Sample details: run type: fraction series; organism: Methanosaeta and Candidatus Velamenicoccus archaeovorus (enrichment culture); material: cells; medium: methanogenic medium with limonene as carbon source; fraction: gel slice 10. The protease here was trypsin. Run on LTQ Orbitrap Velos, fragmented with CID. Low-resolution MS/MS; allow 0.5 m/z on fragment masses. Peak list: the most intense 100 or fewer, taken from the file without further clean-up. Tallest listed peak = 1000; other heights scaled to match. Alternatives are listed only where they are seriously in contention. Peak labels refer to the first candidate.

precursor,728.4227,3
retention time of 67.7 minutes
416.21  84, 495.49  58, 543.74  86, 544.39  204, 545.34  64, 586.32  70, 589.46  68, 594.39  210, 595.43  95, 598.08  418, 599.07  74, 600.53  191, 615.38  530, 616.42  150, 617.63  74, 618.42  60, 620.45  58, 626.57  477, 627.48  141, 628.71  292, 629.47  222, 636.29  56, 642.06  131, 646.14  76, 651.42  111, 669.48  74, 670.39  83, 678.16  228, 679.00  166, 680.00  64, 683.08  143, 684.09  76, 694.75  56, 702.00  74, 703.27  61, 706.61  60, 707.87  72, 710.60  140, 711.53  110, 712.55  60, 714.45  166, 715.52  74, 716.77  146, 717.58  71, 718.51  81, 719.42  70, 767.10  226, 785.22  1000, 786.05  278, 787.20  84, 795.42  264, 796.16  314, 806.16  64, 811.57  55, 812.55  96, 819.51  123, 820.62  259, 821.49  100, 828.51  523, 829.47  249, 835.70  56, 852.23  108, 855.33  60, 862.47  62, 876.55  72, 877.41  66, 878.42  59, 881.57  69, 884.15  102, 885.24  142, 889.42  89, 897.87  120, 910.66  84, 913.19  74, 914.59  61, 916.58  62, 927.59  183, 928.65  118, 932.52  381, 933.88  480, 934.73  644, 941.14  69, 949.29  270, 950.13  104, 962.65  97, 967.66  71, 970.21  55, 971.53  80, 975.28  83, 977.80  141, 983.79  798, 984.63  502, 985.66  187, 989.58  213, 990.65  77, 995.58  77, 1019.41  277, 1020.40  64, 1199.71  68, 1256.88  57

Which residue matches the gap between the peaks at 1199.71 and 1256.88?
Measured gap 57.17 versus residue mass 57.02: a match to glycine (G).

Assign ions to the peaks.
416.21 = y4; 495.49 = b12^2; 543.74 = b13^2; 544.39 = y5; 545.34 = y5+i; 594.39 = b7; 595.43 = b7+i; 598.08 = y12^2; 600.53 = b14^2; 615.38 = y6; 616.42 = y6+i; 626.57 = y13^2; 651.42 = b8; 683.08 = y14^2; 714.45 = y7; 715.52 = y7+i; 718.51 = y15^2; 767.10 = y16^2; 785.22 = b18^2; 795.42 = y17^2; 819.51 = b10; 820.62 = b19^2; 828.51 = y8; 829.47 = y8+i; 852.23 = y18^2; 914.59 = b11-H2O; 927.59 = y9; 928.65 = y9+i; 932.52 = b11; 933.88 = b21^2; 949.29 = y20^2; 971.53 = b12-H2O; 977.80 = y21^2; 983.79 = b22^2; 984.63 = y10; 985.66 = y10+i; 989.58 = b12; 990.65 = b12+i; 1019.41 = b23^2; 1199.71 = b14; 1256.88 = b15

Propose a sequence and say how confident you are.
ASAGPPLGPALGPLGVNVAQVVAK
Match confidence: very high, 99%

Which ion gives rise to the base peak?
m/z 785.22: b18^2, the first 18 residues (ASAGPPLGPALGPLGVNV), charge 2+.

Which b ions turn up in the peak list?
b7, b8, b10, b11, b12, b13, b14, b15, b18, b19, b21, b22 and b23.

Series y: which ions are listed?
y4, y5, y6, y7, y8, y9, y10, y12, y13, y14, y15, y16, y17, y18, y20 and y21.